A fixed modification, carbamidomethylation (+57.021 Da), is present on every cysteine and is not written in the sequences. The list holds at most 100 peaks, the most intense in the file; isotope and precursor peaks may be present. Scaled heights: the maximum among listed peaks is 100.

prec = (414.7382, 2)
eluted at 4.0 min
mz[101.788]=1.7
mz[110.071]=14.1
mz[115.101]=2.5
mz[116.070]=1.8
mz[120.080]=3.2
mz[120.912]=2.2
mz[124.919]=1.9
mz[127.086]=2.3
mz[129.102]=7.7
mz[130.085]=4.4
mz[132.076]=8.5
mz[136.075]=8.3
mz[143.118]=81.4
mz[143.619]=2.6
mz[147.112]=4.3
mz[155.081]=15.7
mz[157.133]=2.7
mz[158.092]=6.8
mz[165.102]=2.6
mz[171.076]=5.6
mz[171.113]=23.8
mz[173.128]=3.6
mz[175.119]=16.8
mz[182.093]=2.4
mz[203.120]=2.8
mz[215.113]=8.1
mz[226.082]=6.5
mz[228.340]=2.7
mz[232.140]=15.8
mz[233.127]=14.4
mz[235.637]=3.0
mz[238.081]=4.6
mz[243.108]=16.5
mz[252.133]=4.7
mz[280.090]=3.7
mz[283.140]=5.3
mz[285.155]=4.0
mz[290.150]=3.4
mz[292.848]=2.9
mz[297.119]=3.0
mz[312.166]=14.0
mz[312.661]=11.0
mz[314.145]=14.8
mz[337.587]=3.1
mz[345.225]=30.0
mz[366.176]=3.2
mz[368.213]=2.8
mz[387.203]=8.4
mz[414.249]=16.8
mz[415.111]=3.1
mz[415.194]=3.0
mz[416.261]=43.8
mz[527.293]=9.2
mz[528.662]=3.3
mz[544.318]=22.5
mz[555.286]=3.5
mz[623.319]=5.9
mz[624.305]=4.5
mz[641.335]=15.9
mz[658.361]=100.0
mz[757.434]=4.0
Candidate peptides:
* AVNQAIGR (99%)
Mods: none | Monoisotopic mass: 827.4613 Da | Matched intensity: 57% | Bond coverage: 6 of 7 | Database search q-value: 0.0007 | Order not shown by the fragments: Q4-A5
Fragment matches:
| m/z | ion |
|---|---|
| 143.118 | a2 |
| 158.092 | y1-NH3 |
| 171.113 | b2 |
| 175.119 | y1 |
| 215.113 | y2-NH3 |
| 232.140 | y2 |
| 243.108 | int. NQ |
| 285.155 | b3 |
| 314.145 | int. NQA |
| 345.225 | y3 |
| 527.293 | y5-NH3 |
| 544.318 | y5 |
| 641.335 | y6-NH3 |
| 658.361 | y6 |
| 757.434 | y7 |

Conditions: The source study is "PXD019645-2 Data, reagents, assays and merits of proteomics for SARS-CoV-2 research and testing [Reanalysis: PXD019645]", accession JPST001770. Peptides were generated by digestion with trypsin. Run on Orbitrap Fusion Lumos.